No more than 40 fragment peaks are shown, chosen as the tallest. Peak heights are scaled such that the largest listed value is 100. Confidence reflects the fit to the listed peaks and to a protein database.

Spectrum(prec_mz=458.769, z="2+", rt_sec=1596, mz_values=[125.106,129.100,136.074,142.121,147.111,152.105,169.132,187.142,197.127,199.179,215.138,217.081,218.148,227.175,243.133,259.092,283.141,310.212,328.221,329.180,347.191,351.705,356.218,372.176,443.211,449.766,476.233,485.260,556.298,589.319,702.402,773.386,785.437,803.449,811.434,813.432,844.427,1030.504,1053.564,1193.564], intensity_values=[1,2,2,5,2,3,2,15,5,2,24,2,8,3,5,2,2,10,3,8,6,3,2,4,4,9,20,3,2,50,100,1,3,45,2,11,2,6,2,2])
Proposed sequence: LTILEEAK (low); or LTIIEEAK (low)
I/L variants: identical fragment masses.
Labelled peaks, taking the likeliest candidate: y6 = 702.40 | y5 = 589.32 | y7 = 803.45 | b2 = 215.14 | y4 = 476.23 | a2 = 187.14 | b3-H2O = 310.21 | p-H2O^2 = 449.77 | y2 = 218.15 | y3-H2O = 329.18 | y3 = 347.19 | internal-LE = 243.13 | b2-H2O = 197.13 | internal-LEE = 372.18 | internal-LEEA = 443.21 | y6^2 = 351.71 | y7-H2O = 785.44 | internal-ILEE = 485.26 | internal-IL = 227.18 | b3 = 328.22 | internal-IL-CO = 199.18 | internal-ILE = 356.22 | internal-EE = 259.09 | y1-H2O = 129.10 | y1 = 147.11

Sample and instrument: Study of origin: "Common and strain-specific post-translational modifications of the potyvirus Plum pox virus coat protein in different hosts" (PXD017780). Sample conditions: material: purified virions; extract: phosphopeptide enrichment (IMAC). Digested with trypsin. These spectra were measured on TripleTOF 5600.